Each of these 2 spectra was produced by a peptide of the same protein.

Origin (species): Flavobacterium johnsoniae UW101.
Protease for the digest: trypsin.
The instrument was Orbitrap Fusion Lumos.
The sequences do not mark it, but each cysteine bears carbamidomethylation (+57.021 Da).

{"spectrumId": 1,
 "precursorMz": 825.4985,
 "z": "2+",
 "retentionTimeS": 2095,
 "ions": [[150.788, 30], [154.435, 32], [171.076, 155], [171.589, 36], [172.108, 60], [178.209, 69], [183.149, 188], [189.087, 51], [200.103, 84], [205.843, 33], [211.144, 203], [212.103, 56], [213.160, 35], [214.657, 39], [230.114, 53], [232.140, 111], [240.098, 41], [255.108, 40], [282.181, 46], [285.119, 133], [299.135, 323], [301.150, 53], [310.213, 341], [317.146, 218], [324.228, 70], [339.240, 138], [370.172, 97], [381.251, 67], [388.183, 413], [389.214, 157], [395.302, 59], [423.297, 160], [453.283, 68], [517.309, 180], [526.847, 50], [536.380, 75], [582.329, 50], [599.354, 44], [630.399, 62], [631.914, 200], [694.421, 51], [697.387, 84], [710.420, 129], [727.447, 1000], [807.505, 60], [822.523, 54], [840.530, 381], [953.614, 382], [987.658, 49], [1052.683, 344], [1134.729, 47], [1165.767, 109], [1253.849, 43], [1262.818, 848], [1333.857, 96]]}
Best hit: STQAPIVILPIKNQK 0.99
Explained peaks: 171.076 = b2-H2O, 172.108 = QA-CO internal, 183.149 = PI-CO internal, 189.087 = b2, 200.103 = QA internal, 211.144 = PI internal, 212.103 = TQ-H2O internal, 213.160 = IV internal, 230.114 = TQ internal, 282.181 = API internal, 299.135 = b3-H2O, 301.150 = TQA internal, 310.213 = PIV internal, 317.146 = b3, 324.228 = ILP internal, 339.240 = PIK internal, 370.172 = b4-H2O, 381.251 = APIV internal, 388.183 = b4, 389.214 = y3, 423.297 = PIVI internal, 453.283 = PIKN internal, 517.309 = y4, 526.847 = y9^2, 536.380 = PIVIL internal, 630.399 = y5, 631.914 = y11^2, 697.387 = b7, 710.420 = y6-NH3, 727.447 = y6, 840.530 = y7, 953.614 = y8, 1052.683 = y9, 1165.767 = y10, 1262.818 = y11, 1333.857 = y12

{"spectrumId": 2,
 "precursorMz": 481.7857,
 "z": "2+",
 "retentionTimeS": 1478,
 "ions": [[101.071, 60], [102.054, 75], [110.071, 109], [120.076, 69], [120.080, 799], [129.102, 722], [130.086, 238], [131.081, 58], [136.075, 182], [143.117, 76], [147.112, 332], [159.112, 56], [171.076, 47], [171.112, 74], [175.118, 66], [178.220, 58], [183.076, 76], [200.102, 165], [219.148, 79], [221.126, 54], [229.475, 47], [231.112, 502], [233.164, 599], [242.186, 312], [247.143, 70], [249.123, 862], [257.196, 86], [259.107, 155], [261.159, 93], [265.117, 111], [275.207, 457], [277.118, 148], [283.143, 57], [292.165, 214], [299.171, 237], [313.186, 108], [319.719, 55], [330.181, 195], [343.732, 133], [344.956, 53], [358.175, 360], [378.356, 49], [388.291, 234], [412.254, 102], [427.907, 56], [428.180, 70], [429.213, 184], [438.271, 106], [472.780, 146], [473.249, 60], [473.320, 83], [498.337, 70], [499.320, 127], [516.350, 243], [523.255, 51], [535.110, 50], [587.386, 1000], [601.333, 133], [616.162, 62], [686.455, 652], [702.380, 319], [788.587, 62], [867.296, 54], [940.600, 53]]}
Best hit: EFVAQLKK 0.99
Explained peaks: 101.071 = imm Q, 102.054 = a1, 120.080 = imm F, 129.102 = y1-H2O, 130.086 = y1-NH3, 143.117 = VA-CO internal, 147.112 = y1, 171.112 = VA internal, 200.102 = AQ internal, 219.148 = FV-CO internal, 242.186 = LK internal, 247.143 = FV internal, 249.123 = a2, 257.196 = y2-H2O, 259.107 = b2-H2O, 275.207 = y2, 277.118 = b2, 299.171 = VAQ internal, 313.186 = AQL internal, 343.732 = y6^2, 358.175 = b3-H2O, 388.291 = y3, 412.254 = VAQL internal, 429.213 = b4-H2O, 472.780 = precursor-H2O^2, 498.337 = y4-H2O, 499.320 = y4-NH3, 516.350 = y4, 587.386 = y5, 686.455 = y6

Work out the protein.
Carbamoyltransferase (Fjoh_3910, A5FCZ2).

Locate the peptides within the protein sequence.
EFVAQLKK (55-62), STQAPIVILPIKNQK (279-293).

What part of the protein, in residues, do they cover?
The covered part amounts to 23 of 756 residues (3%).